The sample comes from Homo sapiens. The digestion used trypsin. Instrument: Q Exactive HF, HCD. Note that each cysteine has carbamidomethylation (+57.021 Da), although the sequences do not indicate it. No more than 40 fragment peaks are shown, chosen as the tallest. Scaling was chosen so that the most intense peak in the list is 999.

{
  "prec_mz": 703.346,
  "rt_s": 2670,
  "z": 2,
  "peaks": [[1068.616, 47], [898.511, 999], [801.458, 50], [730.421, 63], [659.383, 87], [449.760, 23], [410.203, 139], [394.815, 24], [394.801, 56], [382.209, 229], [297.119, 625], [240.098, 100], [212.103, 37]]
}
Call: [+42.0106]-S[+79.9663]QGLPAAGSVLQR
Estimated confidence: 99%
Calculated mass: 1404.6762 Da | Bond coverage: 5 of 12 | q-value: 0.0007 | Species: Homo sapiens | Observed mass: 1404.677 Da
Fragment matches:
b2-98: 240.098
b3-98: 297.119
b4-98: 410.203
y9(2+): 449.760
y6: 659.383
y7: 730.421
y8: 801.458
y9: 898.511
y11: 1068.616